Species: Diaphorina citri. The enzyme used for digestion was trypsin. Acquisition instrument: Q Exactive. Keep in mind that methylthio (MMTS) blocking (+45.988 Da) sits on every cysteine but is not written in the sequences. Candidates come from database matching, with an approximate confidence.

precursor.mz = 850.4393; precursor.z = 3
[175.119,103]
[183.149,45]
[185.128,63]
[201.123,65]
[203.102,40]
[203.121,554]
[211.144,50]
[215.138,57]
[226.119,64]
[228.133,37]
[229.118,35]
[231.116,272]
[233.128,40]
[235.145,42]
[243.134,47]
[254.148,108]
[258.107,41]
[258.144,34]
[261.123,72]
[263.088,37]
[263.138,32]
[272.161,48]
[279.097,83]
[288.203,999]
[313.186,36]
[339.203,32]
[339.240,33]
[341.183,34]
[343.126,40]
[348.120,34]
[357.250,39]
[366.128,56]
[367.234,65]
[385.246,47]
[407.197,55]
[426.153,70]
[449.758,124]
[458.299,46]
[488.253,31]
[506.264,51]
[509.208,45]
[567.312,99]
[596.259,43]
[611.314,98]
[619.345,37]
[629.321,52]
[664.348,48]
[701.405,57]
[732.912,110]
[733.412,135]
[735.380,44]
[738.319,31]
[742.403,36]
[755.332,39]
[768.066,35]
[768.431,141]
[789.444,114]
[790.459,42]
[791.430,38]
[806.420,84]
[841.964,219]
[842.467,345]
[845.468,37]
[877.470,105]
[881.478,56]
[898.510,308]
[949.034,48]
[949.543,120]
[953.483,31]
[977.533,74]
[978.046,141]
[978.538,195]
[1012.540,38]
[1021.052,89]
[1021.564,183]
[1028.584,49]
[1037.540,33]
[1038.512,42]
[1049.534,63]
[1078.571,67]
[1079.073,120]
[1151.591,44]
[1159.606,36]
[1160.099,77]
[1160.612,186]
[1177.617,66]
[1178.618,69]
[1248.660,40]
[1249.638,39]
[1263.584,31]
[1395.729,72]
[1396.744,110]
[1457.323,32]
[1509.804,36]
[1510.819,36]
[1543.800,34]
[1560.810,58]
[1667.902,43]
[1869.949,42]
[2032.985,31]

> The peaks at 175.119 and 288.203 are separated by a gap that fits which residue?
Observed difference: 113.084. Matching residue: leucine or isoleucine (L/I). Residue mass: 113.084.

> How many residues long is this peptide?
22 amino acid residues.

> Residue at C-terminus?
R (arginine).

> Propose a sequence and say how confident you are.
- MVYDSGTIFAPQILDIRPEDLR - high

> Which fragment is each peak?
288.203 (y2), 203.121 (a2), 842.467 (y14^2+ isotope), 898.510 (y7), 231.116 (b2), 841.964 (y14^2+), 768.431 (y13^2+), 733.412 (y12^2+ isotope), 449.758 (y7^2+), 1079.073 (y19^2+ isotope), 732.912 (y12^2+), 254.148 (int GTI-18), 175.119 (y1), 567.312 (int PQILD), 611.314 (y5-18), 1021.052 (y18^2+), 279.097 (int YD), 1160.099 (y20^2+), 977.533 (y17^2+), 1078.571 (y19^2+), 201.123 (int LD-28), 226.119 (int PQ), 215.138 (int TI), 881.478 (y7-17), 366.128 (int YDS), 629.321 (y5), 272.161 (int GTI), 949.034 (y16^2+), 509.208 (b4), 1151.591 (y20-17^2+), 235.145 (int VY-28), 1012.540 (y18-17^2+), 229.118 (int LD), 348.120 (int YDS-18), 263.138 (int VY), 339.203 (int PQI)

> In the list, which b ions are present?
b2 and b4.

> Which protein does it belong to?
60S acidic ribosomal protein P0 (LOC103505561, A0A1S3CUK5), residues 189 to 210; the same sequence is also encoded elsewhere (other genes: 2).

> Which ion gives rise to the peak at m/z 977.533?
m/z 977.533: y17^2+, the last 17 residues (GTIFAPQILDIRPEDLR), charge 2+.

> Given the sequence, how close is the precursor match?
Against the calculated m/z of 850.4405, the error is -1.4 ppm.